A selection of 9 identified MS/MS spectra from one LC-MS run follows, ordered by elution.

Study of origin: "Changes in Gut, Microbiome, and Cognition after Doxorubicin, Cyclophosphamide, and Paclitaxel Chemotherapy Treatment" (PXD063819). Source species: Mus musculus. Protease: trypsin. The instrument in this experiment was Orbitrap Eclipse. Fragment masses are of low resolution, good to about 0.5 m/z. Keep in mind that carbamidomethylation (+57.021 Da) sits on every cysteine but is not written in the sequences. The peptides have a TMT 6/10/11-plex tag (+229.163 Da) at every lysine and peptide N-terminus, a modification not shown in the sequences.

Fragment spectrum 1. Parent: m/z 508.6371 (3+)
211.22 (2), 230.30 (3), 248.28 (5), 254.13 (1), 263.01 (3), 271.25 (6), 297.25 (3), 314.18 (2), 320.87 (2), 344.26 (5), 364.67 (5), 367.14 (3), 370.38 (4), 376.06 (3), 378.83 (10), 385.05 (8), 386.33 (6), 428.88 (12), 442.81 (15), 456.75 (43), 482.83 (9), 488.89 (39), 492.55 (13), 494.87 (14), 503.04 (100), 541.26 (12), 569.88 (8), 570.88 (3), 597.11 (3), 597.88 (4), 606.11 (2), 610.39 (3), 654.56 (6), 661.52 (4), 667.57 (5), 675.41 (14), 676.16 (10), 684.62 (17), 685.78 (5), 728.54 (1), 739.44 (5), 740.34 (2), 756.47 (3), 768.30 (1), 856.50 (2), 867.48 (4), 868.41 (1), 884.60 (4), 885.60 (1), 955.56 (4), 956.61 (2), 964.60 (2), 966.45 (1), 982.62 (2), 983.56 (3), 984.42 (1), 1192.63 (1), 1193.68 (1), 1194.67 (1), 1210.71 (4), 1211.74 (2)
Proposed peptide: RPSGEQVPIRR (confidence 99%)
Explained peaks:
271.25  y(4)²⁺
378.83  b(5)²⁺
385.05  y(6)²⁺
386.33  b(1)
442.81  b(6)²⁺
492.55  b(7)²⁺
541.26  y(4)
569.88  y(10)²⁺
610.39  b(4)-NH3
675.41  b(10)²⁺
756.47  b(5)
884.60  b(6)
885.60  b(6) 13C
983.56  b(7)
984.42  b(7) 13C

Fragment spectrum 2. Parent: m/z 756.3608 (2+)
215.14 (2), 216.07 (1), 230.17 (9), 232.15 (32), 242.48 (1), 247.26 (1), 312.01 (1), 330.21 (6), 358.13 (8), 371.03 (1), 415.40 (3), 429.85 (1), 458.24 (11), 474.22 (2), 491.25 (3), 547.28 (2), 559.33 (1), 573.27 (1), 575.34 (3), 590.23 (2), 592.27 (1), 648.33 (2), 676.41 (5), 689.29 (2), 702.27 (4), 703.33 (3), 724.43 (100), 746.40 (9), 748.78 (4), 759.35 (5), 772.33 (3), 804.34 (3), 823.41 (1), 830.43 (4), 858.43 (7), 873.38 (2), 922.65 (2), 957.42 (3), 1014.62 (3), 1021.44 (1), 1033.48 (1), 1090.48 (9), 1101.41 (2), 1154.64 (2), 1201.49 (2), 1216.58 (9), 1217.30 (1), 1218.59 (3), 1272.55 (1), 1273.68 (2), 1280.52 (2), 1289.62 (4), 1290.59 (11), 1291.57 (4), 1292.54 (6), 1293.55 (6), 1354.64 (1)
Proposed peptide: QGCTM(+15.99)VVGSDGR (confidence 99%)
Explained peaks:
215.14  y(2)-NH3
232.15  y(2)
358.13  b(1)
415.40  b(2)
491.25  y(5)
575.34  b(3)
648.33  a(4)
676.41  b(4)
689.29  y(7)
922.65  b(6)
1280.52  b(10)

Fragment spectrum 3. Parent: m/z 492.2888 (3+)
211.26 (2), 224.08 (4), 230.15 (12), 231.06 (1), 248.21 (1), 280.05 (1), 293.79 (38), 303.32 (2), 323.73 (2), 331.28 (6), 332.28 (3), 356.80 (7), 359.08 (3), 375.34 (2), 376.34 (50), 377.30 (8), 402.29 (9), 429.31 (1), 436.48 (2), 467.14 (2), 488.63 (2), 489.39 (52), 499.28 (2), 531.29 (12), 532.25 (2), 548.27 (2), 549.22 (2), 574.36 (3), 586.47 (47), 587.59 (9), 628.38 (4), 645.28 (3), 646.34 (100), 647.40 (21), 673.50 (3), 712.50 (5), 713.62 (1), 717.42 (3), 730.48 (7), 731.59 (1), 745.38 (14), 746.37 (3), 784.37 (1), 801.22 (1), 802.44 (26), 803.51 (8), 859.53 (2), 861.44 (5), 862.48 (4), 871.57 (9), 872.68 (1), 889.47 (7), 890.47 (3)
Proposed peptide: TAEDVGSPLK (confidence 99%)
Explained peaks:
293.79  y(3)²⁺
331.28  b(1)
356.80  y(5)-H2O²⁺
376.34  y(1)
377.30  y(1) 13C
402.29  b(2)
489.39  y(2)
531.29  b(3)
532.25  b(3) 13C
586.47  y(3)
587.59  y(3) 13C
628.38  b(4)-H2O
646.34  b(4)
647.40  b(4) 13C
673.50  y(4)
712.50  y(5)-H2O
713.62  y(5)-H2O 13C
730.48  y(5)
731.59  y(5) 13C
745.38  b(5)
746.37  b(5) 13C
802.44  b(6)
803.51  b(6) 13C
889.47  b(7)
890.47  b(7) 13C

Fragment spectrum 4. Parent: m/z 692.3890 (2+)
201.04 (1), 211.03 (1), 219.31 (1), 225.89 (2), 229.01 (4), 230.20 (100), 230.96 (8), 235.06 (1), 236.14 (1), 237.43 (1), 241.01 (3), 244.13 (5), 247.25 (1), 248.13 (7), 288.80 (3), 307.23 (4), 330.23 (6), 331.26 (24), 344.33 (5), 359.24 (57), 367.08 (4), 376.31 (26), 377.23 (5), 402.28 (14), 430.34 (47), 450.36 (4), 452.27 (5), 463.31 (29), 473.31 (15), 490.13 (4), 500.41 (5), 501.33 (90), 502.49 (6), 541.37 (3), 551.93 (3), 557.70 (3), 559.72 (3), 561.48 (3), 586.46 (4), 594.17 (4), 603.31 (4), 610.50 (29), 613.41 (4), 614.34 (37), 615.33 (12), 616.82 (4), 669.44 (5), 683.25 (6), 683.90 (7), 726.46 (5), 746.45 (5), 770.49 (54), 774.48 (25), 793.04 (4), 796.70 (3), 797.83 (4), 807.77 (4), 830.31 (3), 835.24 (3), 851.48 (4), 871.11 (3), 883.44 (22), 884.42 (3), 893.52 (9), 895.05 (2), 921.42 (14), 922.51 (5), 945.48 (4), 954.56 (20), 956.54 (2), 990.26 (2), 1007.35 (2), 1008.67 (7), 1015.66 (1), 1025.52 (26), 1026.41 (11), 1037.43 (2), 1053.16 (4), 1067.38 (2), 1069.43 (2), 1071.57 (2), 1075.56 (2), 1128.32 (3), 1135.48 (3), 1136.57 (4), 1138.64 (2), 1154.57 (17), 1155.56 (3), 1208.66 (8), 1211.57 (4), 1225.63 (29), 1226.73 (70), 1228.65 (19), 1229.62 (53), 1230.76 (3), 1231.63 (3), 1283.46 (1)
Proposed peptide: EAAICFSK (confidence 99%)
Explained peaks:
331.26  a(1)
359.24  b(1)
376.31  y(1)
377.23  y(1) 13C
402.28  a(2)
430.34  b(2)
463.31  y(2)
473.31  a(3)
501.33  b(3)
502.49  b(3) 13C
610.50  y(3)
614.34  b(4)
615.33  b(4) 13C
746.45  a(5)
770.49  y(4)
774.48  b(5)
883.44  y(5)
884.42  y(5) 13C
893.52  a(6)
921.42  b(6)
922.51  b(6) 13C
954.56  y(6)
1025.52  y(7)
1026.41  y(7) 13C

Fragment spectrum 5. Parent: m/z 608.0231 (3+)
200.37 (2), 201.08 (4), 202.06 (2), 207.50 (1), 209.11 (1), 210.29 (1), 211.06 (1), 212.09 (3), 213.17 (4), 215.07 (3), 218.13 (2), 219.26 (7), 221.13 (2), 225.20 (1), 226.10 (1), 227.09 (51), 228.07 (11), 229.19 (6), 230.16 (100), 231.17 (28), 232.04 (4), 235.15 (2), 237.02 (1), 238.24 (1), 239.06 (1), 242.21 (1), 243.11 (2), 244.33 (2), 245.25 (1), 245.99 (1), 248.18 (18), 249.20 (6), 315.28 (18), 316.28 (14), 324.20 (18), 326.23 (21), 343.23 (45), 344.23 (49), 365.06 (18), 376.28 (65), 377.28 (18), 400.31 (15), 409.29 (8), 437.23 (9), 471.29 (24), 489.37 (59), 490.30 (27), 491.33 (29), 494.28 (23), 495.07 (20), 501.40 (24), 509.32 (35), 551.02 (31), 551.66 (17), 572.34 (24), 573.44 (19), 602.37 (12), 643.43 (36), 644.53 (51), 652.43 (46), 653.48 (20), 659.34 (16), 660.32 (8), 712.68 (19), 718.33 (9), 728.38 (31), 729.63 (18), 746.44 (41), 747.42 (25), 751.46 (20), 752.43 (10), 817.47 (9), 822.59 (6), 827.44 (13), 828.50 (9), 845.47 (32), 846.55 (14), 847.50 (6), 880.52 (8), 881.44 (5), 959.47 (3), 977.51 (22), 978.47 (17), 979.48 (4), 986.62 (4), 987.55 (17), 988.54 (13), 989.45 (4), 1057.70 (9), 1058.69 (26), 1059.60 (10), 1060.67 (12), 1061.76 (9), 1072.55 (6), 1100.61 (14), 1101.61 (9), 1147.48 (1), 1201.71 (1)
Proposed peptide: VAAMGSVPEVYIK (confidence 99%)
Explained peaks:
376.28  y(1)
377.28  y(1) 13C
400.31  b(2)
471.29  b(3)
489.37  y(2)
602.37  b(4)
652.43  y(3)
653.48  y(3) 13C
659.34  b(5)
660.32  b(5) 13C
728.38  b(6)-H2O
746.44  b(6)
751.46  y(4)
752.43  y(4) 13C
827.44  b(7)-H2O
845.47  b(7)
846.55  b(7) 13C
880.52  y(5)
881.44  y(5) 13C
977.51  y(6)
978.47  y(6) 13C
1058.69  y(7)-H2O
1059.60  y(7)-H2O 13C

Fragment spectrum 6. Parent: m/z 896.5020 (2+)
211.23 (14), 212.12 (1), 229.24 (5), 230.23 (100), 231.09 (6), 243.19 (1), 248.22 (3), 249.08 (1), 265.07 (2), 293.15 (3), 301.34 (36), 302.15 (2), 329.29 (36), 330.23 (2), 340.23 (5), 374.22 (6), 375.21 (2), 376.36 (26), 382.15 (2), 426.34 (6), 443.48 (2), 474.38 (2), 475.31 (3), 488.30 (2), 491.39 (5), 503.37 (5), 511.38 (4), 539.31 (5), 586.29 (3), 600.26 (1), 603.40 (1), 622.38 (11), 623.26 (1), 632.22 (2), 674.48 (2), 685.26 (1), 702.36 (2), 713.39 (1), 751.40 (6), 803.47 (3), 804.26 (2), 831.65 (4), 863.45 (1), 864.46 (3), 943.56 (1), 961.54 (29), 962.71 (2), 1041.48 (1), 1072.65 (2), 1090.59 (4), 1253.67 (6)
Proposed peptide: VPIYEPLEMDK (confidence 99%)
Explained peaks:
301.34  a(1)
329.29  b(1)
376.36  y(1)
426.34  b(2)
474.38  y(2)-NH3
491.39  y(2)
511.38  a(3)
539.31  b(3)
622.38  y(3)
623.26  y(3) 13C
674.48  a(4)
702.36  b(4)
751.40  y(4)
803.47  a(5)
831.65  b(5)
864.46  y(5)
943.56  y(6)-H2O
961.54  y(6)
962.71  y(6) 13C
1072.65  y(7)-H2O
1090.59  y(7)
1253.67  y(8)

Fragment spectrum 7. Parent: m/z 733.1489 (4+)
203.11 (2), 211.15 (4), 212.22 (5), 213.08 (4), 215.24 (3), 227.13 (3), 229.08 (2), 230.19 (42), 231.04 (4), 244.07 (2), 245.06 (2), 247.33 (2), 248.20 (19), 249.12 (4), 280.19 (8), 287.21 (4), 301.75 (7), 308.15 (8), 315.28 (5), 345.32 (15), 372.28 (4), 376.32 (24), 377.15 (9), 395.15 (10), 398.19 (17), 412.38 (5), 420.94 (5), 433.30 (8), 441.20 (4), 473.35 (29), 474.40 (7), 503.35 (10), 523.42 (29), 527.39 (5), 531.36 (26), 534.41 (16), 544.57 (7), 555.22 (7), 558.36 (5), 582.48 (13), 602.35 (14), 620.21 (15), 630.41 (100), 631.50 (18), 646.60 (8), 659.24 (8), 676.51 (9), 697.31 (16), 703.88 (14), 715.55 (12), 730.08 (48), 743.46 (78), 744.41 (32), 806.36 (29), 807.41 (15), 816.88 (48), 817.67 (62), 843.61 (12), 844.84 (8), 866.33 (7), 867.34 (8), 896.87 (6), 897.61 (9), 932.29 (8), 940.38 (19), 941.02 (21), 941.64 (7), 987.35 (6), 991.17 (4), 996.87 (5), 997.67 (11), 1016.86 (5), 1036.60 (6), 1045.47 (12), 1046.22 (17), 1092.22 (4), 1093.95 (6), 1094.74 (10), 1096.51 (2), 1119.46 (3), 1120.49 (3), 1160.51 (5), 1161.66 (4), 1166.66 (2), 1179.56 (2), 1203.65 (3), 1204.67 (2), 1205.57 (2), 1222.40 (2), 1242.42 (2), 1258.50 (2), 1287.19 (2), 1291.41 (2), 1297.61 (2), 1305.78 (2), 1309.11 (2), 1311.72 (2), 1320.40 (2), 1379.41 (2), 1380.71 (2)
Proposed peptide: DWVIPPISCPENEKGEFPK (confidence 99%)
Explained peaks:
345.32  b(1)
376.32  y(1)
473.35  y(2)
474.40  y(2) 13C
503.35  a(2)
531.36  b(2)
582.48  y(6)²⁺
602.35  a(3)
630.41  b(3)
631.50  b(3) 13C
703.88  y(8)²⁺
730.08  y(15)³⁺
743.46  b(4)
744.41  b(4) 13C
806.36  y(5)
807.41  y(5) 13C
816.88  y(10)²⁺
940.38  y(12)²⁺
1045.47  y(14)²⁺
1297.61  b(9)

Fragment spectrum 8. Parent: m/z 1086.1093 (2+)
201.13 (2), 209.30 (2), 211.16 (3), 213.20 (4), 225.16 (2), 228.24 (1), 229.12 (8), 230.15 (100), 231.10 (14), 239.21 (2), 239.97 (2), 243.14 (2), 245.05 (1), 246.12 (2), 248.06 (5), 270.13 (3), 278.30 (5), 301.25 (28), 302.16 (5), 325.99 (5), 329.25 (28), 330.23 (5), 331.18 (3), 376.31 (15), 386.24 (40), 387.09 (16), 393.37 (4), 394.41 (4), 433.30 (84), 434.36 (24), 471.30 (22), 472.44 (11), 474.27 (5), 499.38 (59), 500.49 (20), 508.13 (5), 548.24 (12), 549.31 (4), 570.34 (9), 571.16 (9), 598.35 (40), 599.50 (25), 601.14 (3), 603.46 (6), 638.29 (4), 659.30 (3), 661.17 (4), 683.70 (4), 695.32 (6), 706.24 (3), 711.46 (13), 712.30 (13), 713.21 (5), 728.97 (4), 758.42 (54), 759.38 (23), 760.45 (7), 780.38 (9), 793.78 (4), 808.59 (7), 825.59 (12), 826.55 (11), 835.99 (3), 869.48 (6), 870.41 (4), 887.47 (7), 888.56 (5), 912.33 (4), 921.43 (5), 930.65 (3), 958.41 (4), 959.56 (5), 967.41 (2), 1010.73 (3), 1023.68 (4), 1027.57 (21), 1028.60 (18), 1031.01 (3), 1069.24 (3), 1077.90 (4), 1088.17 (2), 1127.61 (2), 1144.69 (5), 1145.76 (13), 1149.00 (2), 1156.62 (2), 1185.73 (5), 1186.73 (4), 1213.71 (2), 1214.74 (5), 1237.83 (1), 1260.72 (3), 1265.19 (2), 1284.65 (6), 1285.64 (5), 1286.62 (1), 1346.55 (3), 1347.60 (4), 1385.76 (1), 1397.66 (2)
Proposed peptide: VGIVLNSDWAEPLDGK (confidence 99%)
Explained peaks:
301.25  a(1)
329.25  b(1)
376.31  y(1)
386.24  b(2)
433.30  y(2)
434.36  y(2) 13C
471.30  a(3)
499.38  b(3)
500.49  b(3) 13C
548.24  y(3)
549.31  y(3) 13C
570.34  a(4)
598.35  b(4)
711.46  b(5)
758.42  y(5)
759.38  y(5) 13C
808.59  b(6)-NH3
825.59  b(6)
869.48  y(6)-H2O
887.47  y(6)
958.41  y(7)
1027.57  b(8)
1127.61  y(8)-NH3
1144.69  y(8)
1213.71  b(9)
1284.65  b(10)
1285.64  b(10) 13C

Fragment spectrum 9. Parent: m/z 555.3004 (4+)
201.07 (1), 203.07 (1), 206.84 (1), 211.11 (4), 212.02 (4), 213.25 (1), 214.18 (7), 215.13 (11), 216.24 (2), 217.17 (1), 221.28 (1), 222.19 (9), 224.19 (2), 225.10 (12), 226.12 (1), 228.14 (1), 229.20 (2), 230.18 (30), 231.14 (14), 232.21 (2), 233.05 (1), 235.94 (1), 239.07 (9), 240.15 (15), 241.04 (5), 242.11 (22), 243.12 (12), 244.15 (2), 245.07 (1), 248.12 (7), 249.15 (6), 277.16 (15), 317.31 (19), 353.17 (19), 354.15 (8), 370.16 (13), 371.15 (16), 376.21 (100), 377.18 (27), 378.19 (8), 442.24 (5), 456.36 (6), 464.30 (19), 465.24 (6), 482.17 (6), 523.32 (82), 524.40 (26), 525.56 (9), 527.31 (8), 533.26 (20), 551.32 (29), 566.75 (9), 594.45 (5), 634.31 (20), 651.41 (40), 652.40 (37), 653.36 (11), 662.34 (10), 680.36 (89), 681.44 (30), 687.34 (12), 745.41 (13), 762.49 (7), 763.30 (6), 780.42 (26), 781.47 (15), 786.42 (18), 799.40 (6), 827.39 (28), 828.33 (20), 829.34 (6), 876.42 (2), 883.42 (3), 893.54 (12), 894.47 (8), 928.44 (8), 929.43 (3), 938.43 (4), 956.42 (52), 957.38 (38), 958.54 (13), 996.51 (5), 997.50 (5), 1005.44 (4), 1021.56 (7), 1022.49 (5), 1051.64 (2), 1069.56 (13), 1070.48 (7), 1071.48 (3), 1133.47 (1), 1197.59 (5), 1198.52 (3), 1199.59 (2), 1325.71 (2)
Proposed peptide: FSSEFELQQLEQFK (confidence 99%)
Explained peaks:
376.21  y(1)
464.30  b(2)
465.24  b(2) 13C
523.32  y(2)
524.40  y(2) 13C
533.26  b(3)-H2O
551.32  b(3)
634.31  y(3)-NH3
651.41  y(3)
662.34  b(4)-H2O
680.36  b(4)
681.44  b(4) 13C
687.34  y(9)-H2O²⁺
762.49  y(4)-H2O
780.42  y(4)
781.47  y(4) 13C
799.40  a(5)
827.39  b(5)
893.54  y(5)
894.47  y(5) 13C
928.44  a(6)
938.43  b(6)-H2O
956.42  b(6)
957.38  b(6) 13C
1021.56  y(6)
1022.49  y(6) 13C
1069.56  b(7)
1070.48  b(7) 13C
1197.59  b(8)
1198.52  b(8) 13C
1325.71  b(9)